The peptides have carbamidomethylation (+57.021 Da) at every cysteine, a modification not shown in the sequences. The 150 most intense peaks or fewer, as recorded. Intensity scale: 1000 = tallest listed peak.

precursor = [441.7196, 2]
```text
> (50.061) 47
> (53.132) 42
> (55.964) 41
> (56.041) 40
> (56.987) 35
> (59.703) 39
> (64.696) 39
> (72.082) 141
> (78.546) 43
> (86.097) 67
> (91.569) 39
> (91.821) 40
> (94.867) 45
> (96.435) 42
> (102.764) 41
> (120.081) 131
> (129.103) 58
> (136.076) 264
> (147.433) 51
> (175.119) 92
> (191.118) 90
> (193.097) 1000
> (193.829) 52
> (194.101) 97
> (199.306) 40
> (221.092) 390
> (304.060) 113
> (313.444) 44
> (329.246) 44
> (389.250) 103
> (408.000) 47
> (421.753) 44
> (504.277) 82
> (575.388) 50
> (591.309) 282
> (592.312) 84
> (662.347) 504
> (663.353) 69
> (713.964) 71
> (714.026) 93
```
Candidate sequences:
- GYASDITR (prob. 0.99)
Mods: none
Calculated monoisotopic mass: 881.4243 Da
Backbone bonds with an ion: 5 of 7
Observed mass: 881.425 Da
Assignments: 86.097 Imm-L/I, 136.076 Imm-Y, 175.119 y1, 193.097 a2, 194.101 a2 isotope, 221.092 b2, 389.250 y3, 504.277 y4, 591.309 y5, 592.312 y5 isotope, 662.347 y6, 663.353 y6 isotope

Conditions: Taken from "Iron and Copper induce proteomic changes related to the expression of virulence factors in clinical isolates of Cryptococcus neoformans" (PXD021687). This one is from Cryptococcus neoformans VNI. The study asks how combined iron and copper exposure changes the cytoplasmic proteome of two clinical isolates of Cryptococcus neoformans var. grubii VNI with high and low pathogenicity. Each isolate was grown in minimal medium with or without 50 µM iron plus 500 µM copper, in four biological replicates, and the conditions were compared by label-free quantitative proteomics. The sample: strain: clinical isolate 2807 (VNI); material: cytoplasmic protein extract of yeast cells; medium: minimal medium. Digestion of the proteins employed trypsin. Analysis was carried out on Q Exactive HF.